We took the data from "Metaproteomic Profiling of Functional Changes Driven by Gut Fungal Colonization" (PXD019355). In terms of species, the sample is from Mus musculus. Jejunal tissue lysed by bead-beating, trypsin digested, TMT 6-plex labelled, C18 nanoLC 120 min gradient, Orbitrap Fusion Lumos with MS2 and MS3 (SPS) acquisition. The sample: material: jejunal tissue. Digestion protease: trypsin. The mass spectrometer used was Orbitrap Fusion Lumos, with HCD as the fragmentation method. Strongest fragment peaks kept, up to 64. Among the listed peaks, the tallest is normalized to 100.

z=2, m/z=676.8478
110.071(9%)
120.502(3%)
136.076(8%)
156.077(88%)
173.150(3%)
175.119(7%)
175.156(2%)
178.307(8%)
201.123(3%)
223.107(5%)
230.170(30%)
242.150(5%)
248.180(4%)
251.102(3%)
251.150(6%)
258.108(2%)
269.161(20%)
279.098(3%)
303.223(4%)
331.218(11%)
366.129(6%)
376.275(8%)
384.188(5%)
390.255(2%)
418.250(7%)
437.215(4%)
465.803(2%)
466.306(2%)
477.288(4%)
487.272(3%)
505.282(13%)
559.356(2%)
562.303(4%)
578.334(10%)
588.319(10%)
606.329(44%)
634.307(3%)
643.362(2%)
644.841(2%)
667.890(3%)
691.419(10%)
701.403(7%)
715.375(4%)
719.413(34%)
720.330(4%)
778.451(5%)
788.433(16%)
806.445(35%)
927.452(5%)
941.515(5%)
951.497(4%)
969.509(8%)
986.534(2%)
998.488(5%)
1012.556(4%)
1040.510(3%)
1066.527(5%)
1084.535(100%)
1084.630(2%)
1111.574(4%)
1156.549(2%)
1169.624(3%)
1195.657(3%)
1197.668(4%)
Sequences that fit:
- [TMT6plex]-TSSTLSYDIH: 99%
Chemical formula: C56[13C]4H94N13[15N]O21; Theoretical neutral mass: 1351.6823 Da; Error: -0.9 ppm; Bonds covered: 9 of 9; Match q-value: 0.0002; Protein match: Villin-1 (Vil1, Q62468); Position in protein: 54-63; Species: Mus musculus; Precursor neutral mass: 1351.681 Da; Residues whose order the peaks leave open: none
Assignments: 156.077 (y1+) | 269.161 (y2+) | 384.188 (y3+) | 331.218 (b1+) | 418.250 (b2+) | 505.282 (b3+) | 606.329 (b4+) | 719.413 (b5+) | 806.445 (b6+) | 969.509 (b7+) | 1084.535 (b8+) | 251.150 (y2-H2O+) | 487.272 (b3-H2O+) | 588.319 (b4-H2O+) | 701.403 (b5-H2O+) | 788.433 (b6-H2O+) | 951.497 (b7-H2O+) | 1066.527 (b8-H2O+) | 303.223 (a1+) | 390.255 (a2+) | 477.288 (a3+) | 578.334 (a4+) | 691.419 (a5+) | 778.451 (a6+) | 941.515 (a7+) | 201.123 (internal LS) | 223.107 (internal SY-CO) | 251.102 (internal SY) | 279.098 (internal YD) | 366.129 (internal SYD) | 110.071 (H immonium) | 136.076 (Y immonium) | 230.170 (cleaved tag)